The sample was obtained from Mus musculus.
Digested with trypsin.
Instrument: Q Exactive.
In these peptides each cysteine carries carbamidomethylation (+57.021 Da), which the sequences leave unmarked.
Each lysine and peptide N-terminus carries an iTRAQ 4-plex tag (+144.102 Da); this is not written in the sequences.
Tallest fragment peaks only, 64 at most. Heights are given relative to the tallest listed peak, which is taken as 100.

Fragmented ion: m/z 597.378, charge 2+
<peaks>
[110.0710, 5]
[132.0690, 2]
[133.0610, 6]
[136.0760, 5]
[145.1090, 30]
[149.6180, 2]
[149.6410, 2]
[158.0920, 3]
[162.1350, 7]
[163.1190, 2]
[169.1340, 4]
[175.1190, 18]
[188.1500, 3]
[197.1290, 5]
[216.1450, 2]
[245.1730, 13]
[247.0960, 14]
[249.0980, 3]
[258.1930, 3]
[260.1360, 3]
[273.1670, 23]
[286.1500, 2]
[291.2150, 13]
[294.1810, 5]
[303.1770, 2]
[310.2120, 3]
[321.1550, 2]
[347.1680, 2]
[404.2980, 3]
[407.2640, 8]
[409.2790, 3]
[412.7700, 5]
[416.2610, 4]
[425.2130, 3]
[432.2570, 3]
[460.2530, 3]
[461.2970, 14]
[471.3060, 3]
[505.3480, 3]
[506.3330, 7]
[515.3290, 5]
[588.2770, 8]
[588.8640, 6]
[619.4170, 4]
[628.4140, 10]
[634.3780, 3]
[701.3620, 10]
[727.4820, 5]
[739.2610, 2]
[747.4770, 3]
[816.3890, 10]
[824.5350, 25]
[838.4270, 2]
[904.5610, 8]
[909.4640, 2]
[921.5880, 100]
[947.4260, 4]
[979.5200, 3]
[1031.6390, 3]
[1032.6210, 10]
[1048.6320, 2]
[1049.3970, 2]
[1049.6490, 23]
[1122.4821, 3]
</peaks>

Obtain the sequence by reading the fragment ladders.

A precursor at m/z 597.378 with charge 2+ means a neutral mass of 1192.741 Da.

y ladder, starting at 19.018 for water plus a proton, read from the C-terminus:
y1 175.1190: +156.1012 = R
y2 303.1770: +128.0580 = Q
y3 416.2610: +113.0840 = L/I
y4 515.3290: +99.0680 = V
y5 628.4140: +113.0850 = L/I
y6 727.4820: +99.0680 = V
y7 824.5350: +97.0530 = P
y8 921.5880: +97.0530 = P
Going from the last y ion to the whole peptide (MH+): 272.16 = Q with the terminal +144.10

So the match is QPPVIVLQR, and its mass works out to 1192.741 Da. The ladders do not distinguish L from I.

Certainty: 99%
Fragment assignments:
145.1090 → cleaved tag
158.0920 → y1-17
169.1340 → int(PV-28)
175.1190 → y1
197.1290 → int(PV)
245.1730 → a1
273.1670 → b1
286.1500 → y2-17
294.1810 → int(PPV)
303.1770 → y2
310.2120 → int(PVI)
407.2640 → int(PPVI)
409.2790 → int(PVIV)
412.7700 → y7^2
416.2610 → y3
461.2970 → y8^2
506.3330 → int(PPVIV)
515.3290 → y4
588.8640 → p-17^2
619.4170 → int(PPVIVL)
628.4140 → y5
727.4820 → y6
824.5350 → y7
904.5610 → y8-17
921.5880 → y8